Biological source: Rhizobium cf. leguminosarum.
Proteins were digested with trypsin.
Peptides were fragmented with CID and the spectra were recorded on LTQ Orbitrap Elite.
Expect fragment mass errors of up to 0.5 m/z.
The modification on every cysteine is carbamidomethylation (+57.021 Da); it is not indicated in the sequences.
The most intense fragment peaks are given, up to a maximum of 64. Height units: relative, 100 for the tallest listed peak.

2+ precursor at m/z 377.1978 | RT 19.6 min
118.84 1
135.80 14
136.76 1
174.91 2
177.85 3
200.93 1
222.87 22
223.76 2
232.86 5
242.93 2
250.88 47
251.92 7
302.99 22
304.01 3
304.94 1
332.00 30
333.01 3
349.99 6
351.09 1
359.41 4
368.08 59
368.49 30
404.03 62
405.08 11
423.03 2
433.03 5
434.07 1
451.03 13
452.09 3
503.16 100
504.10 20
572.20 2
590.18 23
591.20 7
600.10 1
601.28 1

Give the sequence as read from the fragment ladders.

The neutral mass calculated from the precursor m/z 377.1978 and charge 2+ is 752.381 Da.

y ions read from the C-terminal end; the starting point is water plus a proton (19.018):
y1 174.91: +155.89 = R
y(n) 302.99: +128.08 = a gap, perhaps K/Q, or A + G
y(n) 404.03: +101.04 = T
y(n) 503.16: +99.13 = V
y(n) 590.18: +87.02 = S
What remains between the final y ion and the whole peptide (MH+)? 163.21 = Y

In the b series, reading runs from the N-terminus and begins at a proton (1.007):
b2 250.88: +249.87 = a gap, perhaps H + L/I, or S + Y
b3 349.99: +99.11 = V
b4 451.03: +101.04 = T
Between the last b ion and the whole peptide (MH+ - H2O): 284.35 = a gap, perhaps F + H, or H + M(+15.99), or K/Q + R

What the steps support is YSVT[128.08 Da]R; they leave the rest open.

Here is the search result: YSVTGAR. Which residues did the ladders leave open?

- GA: calculated 128.059, observed 128.08
Its calculated mass is 752.382 Da, and the precursor gives 752.381.

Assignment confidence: 0.99
Annotated peaks:
174.91 y1+
302.99 y3+
404.03 y4+
503.16 y5+
590.18 y6+
250.88 b2+
349.99 b3+
451.03 b4+
232.86 b2-H2O+
332.00 b3-H2O+
433.03 b4-H2O+
222.87 a2+
368.08 precursor-H2O++
351.09 b3+ isotope
405.08 y4+ isotope
434.07 b4-H2O+ isotope
452.09 b4+ isotope
504.10 y5+ isotope
591.20 y6+ isotope